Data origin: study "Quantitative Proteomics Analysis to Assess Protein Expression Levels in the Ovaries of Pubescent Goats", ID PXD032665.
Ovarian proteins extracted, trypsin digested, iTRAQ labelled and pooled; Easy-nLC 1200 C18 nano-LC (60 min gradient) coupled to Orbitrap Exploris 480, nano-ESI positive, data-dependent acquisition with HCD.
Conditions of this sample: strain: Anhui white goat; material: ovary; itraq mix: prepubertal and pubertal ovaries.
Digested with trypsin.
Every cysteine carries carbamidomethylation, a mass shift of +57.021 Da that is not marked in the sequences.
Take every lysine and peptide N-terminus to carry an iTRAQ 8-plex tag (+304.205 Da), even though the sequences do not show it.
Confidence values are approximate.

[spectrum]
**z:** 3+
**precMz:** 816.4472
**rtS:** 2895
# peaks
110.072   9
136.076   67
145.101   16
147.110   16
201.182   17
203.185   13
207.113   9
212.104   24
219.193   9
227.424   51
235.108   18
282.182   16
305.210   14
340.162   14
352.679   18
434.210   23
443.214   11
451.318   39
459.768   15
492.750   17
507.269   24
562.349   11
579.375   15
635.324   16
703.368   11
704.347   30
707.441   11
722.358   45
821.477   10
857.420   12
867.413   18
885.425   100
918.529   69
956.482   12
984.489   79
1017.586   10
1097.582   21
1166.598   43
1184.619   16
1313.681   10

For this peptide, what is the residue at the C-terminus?
Lysine (K)

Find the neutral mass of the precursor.
The value is 2446.320 Da, the product of (m/z − 1.00728) and 3.

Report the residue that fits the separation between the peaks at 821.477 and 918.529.
The step is 97.052; proline (P) has residue mass 97.053 and matches it.

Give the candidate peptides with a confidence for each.
SDQSYVISFVVPNQQK
Conf.: 99%

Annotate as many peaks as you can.
136.076 (imm Y), 207.113 (internal-SF-CO), 212.104 (internal-PN), 235.108 (internal-SF), 305.210 (tag ion), 340.162 (internal-PNQ), 451.318 (y1), 459.768 (y5 2+), 507.269 (b2), 562.349 (y2-NH3), 579.375 (y2), 635.324 (b3), 704.347 (b4-H2O), 707.441 (y3), 722.358 (b4), 821.477 (y4), 867.413 (b5-H2O), 885.425 (b5), 918.529 (y5), 984.489 (b6), 1017.586 (y6), 1097.582 (b7), 1166.598 (b8-H2O), 1184.619 (b8), 1313.681 (b9-H2O)

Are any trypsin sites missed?
Missed cleavages: none.

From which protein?
long-chain-fatty-acid--CoA ligase (ACSL4, A0A452DJX1), residues 607 to 622.

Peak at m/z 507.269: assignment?
Assignment for m/z 507.269: b2, i.e. the first 2 residues (SD), charge 1+.

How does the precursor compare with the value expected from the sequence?
From the calculated m/z, 816.4512, an error of -4.9 ppm follows.